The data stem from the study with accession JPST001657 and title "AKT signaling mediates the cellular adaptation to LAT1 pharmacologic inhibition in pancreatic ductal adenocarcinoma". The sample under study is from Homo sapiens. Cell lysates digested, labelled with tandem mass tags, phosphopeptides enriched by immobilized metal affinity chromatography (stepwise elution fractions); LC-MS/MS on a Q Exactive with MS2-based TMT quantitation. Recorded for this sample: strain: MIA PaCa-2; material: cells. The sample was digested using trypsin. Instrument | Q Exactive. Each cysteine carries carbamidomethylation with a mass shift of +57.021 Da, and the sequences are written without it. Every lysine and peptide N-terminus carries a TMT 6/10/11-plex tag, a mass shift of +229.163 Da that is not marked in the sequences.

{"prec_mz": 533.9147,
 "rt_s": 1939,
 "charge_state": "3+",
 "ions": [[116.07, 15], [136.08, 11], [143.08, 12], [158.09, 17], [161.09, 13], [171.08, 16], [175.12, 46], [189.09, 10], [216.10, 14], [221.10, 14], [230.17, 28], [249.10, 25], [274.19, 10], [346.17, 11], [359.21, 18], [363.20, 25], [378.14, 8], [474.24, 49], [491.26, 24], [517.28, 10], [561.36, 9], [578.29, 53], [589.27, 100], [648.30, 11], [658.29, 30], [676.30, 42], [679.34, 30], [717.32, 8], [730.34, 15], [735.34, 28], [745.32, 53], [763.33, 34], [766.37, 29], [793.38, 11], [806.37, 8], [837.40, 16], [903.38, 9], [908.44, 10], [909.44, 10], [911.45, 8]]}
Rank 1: EDDSSASTSQSTR (almost certain, 99%)
PTMs: only the fixed ones
Monoisotopic mass: 1598.7223 Da
Precursor mass error: -0.0 ppm
Share of listed intensity explained: 79%
Backbone bonds with an ion: 11 of 12
Order not shown by the fragments: S11-T12
Interpreted peaks:
y1-NH3: 158.09
int ST-CO: 161.09
int ST-H2O: 171.08
y1: 175.12
int ST: 189.09
int SQ: 216.10
cleaved tag: 230.17
y3-NH3: 346.17
b1: 359.21
y3: 363.20
b2: 474.24
y4: 491.26
y5: 578.29
b3: 589.27
a4: 648.30
b4-H2O: 658.29
b4: 676.30
y6: 679.34
a5: 735.34
b5-H2O: 745.32
b5: 763.33
y7: 766.37
y8: 837.40
b7-H2O: 903.38